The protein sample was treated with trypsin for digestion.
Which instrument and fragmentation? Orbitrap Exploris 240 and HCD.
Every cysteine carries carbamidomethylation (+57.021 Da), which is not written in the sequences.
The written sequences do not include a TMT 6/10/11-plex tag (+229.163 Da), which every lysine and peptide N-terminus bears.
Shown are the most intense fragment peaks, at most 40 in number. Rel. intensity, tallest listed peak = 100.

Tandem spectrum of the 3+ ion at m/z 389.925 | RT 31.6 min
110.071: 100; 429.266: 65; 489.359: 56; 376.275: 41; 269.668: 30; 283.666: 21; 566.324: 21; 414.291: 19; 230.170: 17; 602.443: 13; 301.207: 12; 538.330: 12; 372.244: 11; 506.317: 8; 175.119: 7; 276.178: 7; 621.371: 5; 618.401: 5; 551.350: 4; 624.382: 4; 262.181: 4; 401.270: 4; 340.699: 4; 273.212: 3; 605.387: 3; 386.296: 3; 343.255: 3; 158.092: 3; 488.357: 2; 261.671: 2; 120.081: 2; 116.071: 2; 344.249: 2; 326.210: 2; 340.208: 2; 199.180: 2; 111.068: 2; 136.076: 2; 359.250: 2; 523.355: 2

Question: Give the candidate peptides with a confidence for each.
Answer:
#1 AAGHLLK (prob. 99%)

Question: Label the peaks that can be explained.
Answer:
110.071 H immonium
230.170 cleaved tag
273.212 a1
283.666 b4++
301.207 b1
340.208 b5++
344.249 a2
359.250 y1-NH3
372.244 b2
376.275 y1
401.270 a3
429.266 b3
489.359 y2
538.330 a4
566.324 b4
602.443 y3

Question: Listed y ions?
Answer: y1, y2 and y3.

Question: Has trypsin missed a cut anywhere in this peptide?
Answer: Count: 0.